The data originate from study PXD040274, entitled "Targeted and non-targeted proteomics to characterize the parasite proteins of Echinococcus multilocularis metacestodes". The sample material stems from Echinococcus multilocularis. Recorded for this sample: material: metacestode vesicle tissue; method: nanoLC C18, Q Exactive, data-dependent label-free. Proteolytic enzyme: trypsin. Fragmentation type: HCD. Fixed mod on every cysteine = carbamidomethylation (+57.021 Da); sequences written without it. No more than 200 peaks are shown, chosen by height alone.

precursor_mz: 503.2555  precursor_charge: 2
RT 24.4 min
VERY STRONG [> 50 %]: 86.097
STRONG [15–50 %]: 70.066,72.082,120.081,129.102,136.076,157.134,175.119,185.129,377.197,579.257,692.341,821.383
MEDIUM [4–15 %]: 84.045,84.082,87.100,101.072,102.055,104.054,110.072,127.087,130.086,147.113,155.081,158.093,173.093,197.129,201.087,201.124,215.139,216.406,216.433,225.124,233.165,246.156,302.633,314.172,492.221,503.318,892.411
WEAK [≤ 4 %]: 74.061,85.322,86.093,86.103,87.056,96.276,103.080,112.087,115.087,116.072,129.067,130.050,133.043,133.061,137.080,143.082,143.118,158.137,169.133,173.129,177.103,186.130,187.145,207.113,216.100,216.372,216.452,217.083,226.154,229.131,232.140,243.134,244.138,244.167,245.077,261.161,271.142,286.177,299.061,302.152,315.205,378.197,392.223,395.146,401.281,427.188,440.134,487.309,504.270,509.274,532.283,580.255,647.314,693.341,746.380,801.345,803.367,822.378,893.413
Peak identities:
175.119 y1
246.156 y2
377.197 y3
492.221 y4
579.257 y5
692.341 y6
821.383 y7
185.129 b2
314.172 b3
158.093 y1-NH3
229.131 y2-NH3
803.367 y7-H2O
157.134 a2
286.177 a3
173.093 internal AE-CO
173.129 internal LS-CO
201.087 internal AE
201.124 internal LS
215.139 internal EL-CO
225.124 internal EL-H2O
243.134 internal EL
84.045 imm. E-H2O
86.097 imm. L/I
102.055 imm. E
104.054 imm. M
112.087 imm. R-NH3
87.100 imm. L/I isotope
158.137 a2 isotope
186.130 b2 isotope
378.197 y3 isotope
580.255 y5 isotope
693.341 y6 isotope
Candidates:
1. LAELSDMAR: very strong, 99%
Molecular formula: C41H72N12O15S; Mass error: +0.4 ppm; Bonds covered: 7 of 8; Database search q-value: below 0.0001; Precursor neutral mass: 1004.496 Da